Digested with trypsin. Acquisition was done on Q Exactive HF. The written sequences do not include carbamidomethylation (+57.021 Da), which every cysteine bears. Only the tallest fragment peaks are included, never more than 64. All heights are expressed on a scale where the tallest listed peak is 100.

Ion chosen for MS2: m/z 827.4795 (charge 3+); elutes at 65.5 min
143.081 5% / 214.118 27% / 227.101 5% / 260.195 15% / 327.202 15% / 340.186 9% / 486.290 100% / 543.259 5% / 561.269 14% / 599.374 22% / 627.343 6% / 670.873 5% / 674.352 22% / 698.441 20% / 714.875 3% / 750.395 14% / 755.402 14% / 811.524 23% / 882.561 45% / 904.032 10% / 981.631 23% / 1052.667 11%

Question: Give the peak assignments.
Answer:
mz,ion
143.081,b2
214.118,b3
227.101,int(PE)
260.195,y2
327.202,b4
340.186,int(IPE)
486.290,y4
543.259,b6-H2O
561.269,b6
599.374,y5
674.352,b7
698.441,y6
714.875,b15++
750.395,b16++
811.524,y7
882.561,y8
904.032,y18++
981.631,y9
1052.667,y10

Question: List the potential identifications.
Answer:
#1 AAALSM[Oxidation]IPTKTGAAQAVALVIPELK (0.99)

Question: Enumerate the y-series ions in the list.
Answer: y2, y4, y5, y6, y7, y8, y9, y10 and y18.